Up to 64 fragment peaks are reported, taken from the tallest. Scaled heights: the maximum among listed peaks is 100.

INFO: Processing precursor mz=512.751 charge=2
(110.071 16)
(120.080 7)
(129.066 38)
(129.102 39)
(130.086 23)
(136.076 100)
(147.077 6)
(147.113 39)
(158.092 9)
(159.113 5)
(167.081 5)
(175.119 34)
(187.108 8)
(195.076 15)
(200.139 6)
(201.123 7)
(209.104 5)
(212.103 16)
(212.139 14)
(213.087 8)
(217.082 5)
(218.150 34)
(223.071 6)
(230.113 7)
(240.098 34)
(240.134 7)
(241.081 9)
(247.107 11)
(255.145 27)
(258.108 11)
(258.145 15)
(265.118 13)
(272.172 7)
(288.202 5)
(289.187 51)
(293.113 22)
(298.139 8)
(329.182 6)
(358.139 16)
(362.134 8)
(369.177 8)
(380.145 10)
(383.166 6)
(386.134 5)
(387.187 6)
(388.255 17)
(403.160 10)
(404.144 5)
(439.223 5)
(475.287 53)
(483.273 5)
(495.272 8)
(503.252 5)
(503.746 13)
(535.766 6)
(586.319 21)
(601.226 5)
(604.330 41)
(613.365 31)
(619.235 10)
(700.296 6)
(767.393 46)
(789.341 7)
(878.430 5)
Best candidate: QQ[Deamidated]YESVAAK, 80%; or Q[Deamidated]QYESVAAK, 20%
Taxon: Homo sapiens
Ion assignments, assuming the first:
(110.071 16) [unknown]
(120.080 7) [unknown]
(129.066 38) [unknown]
(129.102 39) [y1-H2O]
(130.086 23) [y1-NH3]
(136.076 100) [immonium Y]
(147.077 6) [unknown]
(147.113 39) [y1]
(158.092 9) [unknown]
(159.113 5) [SV-CO internal]
(167.081 5) [unknown]
(175.119 34) [unknown]
(187.108 8) [SV internal]
(195.076 15) [unknown]
(200.139 6) [y2-H2O]
(201.123 7) [y2-NH3]
(209.104 5) [unknown]
(212.103 16) [unknown]
(212.139 14) [unknown]
(213.087 8) [unknown]
(217.082 5) [ES internal]
(218.150 34) [y2]
(223.071 6) [unknown]
(230.113 7) [a2]
(240.098 34) [b2-H2O]
(240.134 7) [SVA-H2O internal]
(241.081 9) [b2-NH3]
(247.107 11) [unknown]
(255.145 27) [unknown]
(258.108 11) [b2]
(258.145 15) [SVA internal]
(265.118 13) [Q[Deamidated]Y-CO internal]
(272.172 7) [unknown]
(288.202 5) [unknown]
(289.187 51) [y3]
(293.113 22) [Q[Deamidated]Y internal]
(298.139 8) [unknown]
(329.182 6) [SVAA internal]
(358.139 16) [unknown]
(362.134 8) [YES-H2O internal]
(369.177 8) [unknown]
(380.145 10) [YES internal]
(383.166 6) [unknown]
(386.134 5) [unknown]
(387.187 6) [ESVA internal]
(388.255 17) [y4]
(403.160 10) [b3-H2O]
(404.144 5) [b3-NH3]
(439.223 5) [unknown]
(475.287 53) [y5]
(483.273 5) [unknown]
(495.272 8) [unknown]
(503.252 5) [unknown]
(503.746 13) [parent-H2O++]
(535.766 6) [unknown]
(586.319 21) [y6-H2O]
(601.226 5) [unknown]
(604.330 41) [y6]
(613.365 31) [unknown]
(619.235 10) [b5-H2O]
(700.296 6) [unknown]
(767.393 46) [y7]
(789.341 7) [b7-H2O]
(878.430 5) [y8-H2O]

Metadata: This one is from Homo sapiens. Recorded for this sample: clinical group: histologically normal; time: adult; material: testis; extract: SDS-PAGE gel protein fractionation; method: gel fractionation, LTQ Orbitrap Elite; fraction: 15. Digestion was done with trypsin. The fragmentation method was HCD.